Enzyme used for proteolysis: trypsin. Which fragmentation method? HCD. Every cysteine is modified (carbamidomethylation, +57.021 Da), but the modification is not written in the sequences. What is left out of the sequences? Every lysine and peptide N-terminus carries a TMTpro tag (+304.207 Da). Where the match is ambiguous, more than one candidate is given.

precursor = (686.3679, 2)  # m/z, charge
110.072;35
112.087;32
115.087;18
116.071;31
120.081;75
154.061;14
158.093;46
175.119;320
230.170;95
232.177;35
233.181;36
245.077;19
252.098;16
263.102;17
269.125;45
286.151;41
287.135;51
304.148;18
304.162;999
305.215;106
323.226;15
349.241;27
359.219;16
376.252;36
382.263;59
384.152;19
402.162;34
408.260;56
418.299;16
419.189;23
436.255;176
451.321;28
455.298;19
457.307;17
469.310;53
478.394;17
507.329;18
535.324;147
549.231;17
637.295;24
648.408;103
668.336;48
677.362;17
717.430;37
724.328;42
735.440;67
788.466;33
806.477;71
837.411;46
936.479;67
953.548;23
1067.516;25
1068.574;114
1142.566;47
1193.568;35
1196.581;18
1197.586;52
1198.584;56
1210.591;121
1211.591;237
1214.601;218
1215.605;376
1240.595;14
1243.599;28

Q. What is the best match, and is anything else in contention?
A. MVLSAFDER
ID confidence: near certain
Not ruled out: none

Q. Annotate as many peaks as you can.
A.
112.087	R-NH3 immonium
120.081	F immonium
158.093	y1-NH3
175.119	y1
245.077	int(DE)
263.102	int(FD)
286.151	y2-H2O
287.135	y2-NH3
304.162	y2
305.215	tag ion
402.162	y3-NH3
408.260	a1
419.189	y3
436.255	b1
507.329	a2
535.324	b2
549.231	y4-NH3
637.295	y5
648.408	b3
677.362	p-H2O++
717.430	b4-H2O
724.328	y6
735.440	b4
788.466	b5-H2O
806.477	b5
837.411	y7
936.479	y8
953.548	b6
1068.574	b7